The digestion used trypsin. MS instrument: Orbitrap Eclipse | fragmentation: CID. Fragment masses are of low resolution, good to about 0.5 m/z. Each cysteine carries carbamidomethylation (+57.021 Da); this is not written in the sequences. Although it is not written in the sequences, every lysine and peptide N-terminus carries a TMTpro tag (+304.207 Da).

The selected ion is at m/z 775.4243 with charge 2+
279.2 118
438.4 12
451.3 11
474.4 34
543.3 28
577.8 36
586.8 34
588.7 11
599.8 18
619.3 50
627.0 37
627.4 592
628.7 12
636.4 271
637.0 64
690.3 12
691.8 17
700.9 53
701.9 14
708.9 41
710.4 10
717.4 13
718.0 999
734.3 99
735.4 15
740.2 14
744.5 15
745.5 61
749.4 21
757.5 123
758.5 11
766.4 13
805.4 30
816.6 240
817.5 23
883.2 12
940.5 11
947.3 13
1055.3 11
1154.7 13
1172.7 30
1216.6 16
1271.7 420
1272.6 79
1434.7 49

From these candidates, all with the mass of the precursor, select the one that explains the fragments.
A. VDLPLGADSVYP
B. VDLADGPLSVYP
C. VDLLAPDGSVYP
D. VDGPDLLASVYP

Best fit: C

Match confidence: firm
Identified fragments:
y(2) +YP	279.2
y(7)	734.3
y(8) +A	805.4
b(4)	745.5
b(5) +A	816.6
b(9)	1172.7
b(10) +V	1271.7
b(11) +Y	1434.7
y(6)-H2O	619.3
b(9)-H2O	1154.7
y(7) M+1	735.4
b(5) M+1	817.5
b(10) M+1	1272.6